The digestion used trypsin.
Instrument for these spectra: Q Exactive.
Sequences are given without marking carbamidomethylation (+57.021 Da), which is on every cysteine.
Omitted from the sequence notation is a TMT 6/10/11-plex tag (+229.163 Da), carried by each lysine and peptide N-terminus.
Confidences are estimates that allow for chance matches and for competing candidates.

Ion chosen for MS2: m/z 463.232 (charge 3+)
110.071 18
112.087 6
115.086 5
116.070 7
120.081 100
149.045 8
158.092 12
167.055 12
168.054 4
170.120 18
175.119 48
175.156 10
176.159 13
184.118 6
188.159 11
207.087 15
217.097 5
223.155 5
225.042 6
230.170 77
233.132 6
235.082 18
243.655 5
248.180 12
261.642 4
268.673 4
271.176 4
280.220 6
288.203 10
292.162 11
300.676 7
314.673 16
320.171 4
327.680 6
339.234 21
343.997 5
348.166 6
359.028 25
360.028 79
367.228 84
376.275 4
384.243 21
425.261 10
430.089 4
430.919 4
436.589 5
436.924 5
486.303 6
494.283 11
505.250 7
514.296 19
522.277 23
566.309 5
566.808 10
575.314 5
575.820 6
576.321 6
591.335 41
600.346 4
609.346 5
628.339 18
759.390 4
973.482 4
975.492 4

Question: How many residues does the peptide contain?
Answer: Number of residues: 9.

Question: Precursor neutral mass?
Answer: 1386.674 Da. Working: subtract the proton mass 1.00728 from the m/z, then multiply by 3.

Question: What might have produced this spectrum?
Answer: HFNAPS[Phospho]HIR (99%)

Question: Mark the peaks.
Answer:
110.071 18 imm. H
112.087 6 imm. R-NH3
115.086 5 ?
116.070 7 ?
120.081 100 imm. F
149.045 8 ?
158.092 12 y1-NH3
167.055 12 ?
168.054 4 ?
170.120 18 ?
175.119 48 y1
175.156 10 ?
176.159 13 ?
184.118 6 b1++
188.159 11 ?
207.087 15 ?
217.097 5 ?
223.155 5 ?
225.042 6 ?
230.170 77 whole tag
233.132 6 ?
235.082 18 ?
243.655 5 ?
248.180 12 ?
261.642 4 ?
268.673 4 ?
271.176 4 y2-NH3
280.220 6 ?
288.203 10 y2
292.162 11 ?
300.676 7 ?
314.673 16 b3++
320.171 4 ?
327.680 6 ?
339.234 21 a1
343.997 5 ?
348.166 6 ?
359.028 25 ?
360.028 79 ?
367.228 84 b1
376.275 4 ?
384.243 21 ?
425.261 10 y3
430.089 4 ?
430.919 4 ?
436.589 5 ?
436.924 5 ?
486.303 6 a2
494.283 11 y4-H3PO4
505.250 7 ?
514.296 19 b2
522.277 23 ?
566.309 5 ?
566.808 10 ?
575.314 5 ?
575.820 6 ?
576.321 6 ?
591.335 41 y5-H3PO4
600.346 4 a3
609.346 5 ?
628.339 18 b3
759.390 4 ?
973.482 4 ?
975.492 4 ?